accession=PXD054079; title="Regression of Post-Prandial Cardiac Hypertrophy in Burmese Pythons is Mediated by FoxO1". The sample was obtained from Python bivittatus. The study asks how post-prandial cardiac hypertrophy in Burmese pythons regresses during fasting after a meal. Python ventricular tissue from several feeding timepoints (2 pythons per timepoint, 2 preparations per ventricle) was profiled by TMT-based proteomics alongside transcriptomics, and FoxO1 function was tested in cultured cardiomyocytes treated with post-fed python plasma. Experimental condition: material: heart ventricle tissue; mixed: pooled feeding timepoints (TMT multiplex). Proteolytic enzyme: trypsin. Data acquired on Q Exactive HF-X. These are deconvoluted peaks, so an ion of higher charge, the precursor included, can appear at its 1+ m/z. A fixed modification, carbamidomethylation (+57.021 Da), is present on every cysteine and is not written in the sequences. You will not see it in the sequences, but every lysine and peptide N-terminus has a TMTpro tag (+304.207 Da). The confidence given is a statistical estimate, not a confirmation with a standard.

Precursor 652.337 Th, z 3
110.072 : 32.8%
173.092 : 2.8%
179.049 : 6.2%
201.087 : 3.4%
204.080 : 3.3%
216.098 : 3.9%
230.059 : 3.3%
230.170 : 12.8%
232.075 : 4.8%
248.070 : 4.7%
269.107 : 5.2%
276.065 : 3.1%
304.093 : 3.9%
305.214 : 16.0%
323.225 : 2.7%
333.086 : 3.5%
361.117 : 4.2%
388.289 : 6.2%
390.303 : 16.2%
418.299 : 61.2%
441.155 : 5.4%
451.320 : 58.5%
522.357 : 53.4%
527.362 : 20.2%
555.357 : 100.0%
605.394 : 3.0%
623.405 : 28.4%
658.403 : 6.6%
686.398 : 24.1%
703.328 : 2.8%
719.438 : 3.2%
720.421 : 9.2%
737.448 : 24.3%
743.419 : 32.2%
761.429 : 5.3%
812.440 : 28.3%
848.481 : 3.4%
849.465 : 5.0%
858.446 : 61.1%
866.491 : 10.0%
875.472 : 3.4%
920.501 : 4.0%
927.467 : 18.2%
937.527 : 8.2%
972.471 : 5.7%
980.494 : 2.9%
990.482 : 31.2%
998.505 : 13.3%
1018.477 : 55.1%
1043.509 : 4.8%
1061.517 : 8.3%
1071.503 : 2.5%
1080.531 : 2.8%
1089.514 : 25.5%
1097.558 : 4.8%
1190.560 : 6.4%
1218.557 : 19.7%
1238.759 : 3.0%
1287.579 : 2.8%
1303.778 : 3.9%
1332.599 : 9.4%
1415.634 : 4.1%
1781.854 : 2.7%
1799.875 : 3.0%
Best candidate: IHMGN(+0.98)CAENTAK, probability 99%
PTMs: deamidation on N5; Formula: C69[13C]14H137N19[15N]4O26S2; Calculated monoisotopic mass: 1953.9898 Da; Bonds covered: 11 of 11; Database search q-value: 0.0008; Protein: acetyl-CoA C-acetyltransferase (ACAT1, A0A9F2R6Q9); Protein positions: 179-190; Precursor neutral mass: 1953.989 Da; Stretches of unproven order: none
Annotation: 555.357 is b2 | 418.299 is b1 | 858.446 is b5 | 451.320 is y1 | 1018.477 is b6 | 522.357 is y2 | 110.072 is imm(H) | 743.419 is b4 | 990.482 is a6 | 623.405 is y3 | 1089.514 is b7 | 737.448 is y4 | 686.398 is b3 | 527.362 is a2 | 1218.557 is b8 | 390.303 is a1 | 305.214 is cleaved tag | 866.491 is y5 | 1332.599 is b9 | 720.421 is y4-NH3 | 1061.517 is a7 | 937.527 is y6 | 658.403 is a3 | 1190.560 is a8 | 441.155 is internal HMGN(+0.98) | 269.107 is internal HM | 849.465 is y5-NH3 | 232.075 is internal CA | 1097.558 is y7 | 248.070 is internal N(+0.98)C-CO | 361.117 is internal CAE | 1415.634 is b10-H2O | 920.501 is y6-NH3 | 216.098 is internal NT | 333.086 is internal GN(+0.98)C | 848.481 is y5-H2O | 201.087 is internal AE | 204.080 is internal CA-CO | 719.438 is y4-H2O | 276.065 is internal N(+0.98)C | 605.394 is y3-H2O | 173.092 is internal TA | 1080.531 is y7-NH3 | 1071.503 is b7-H2O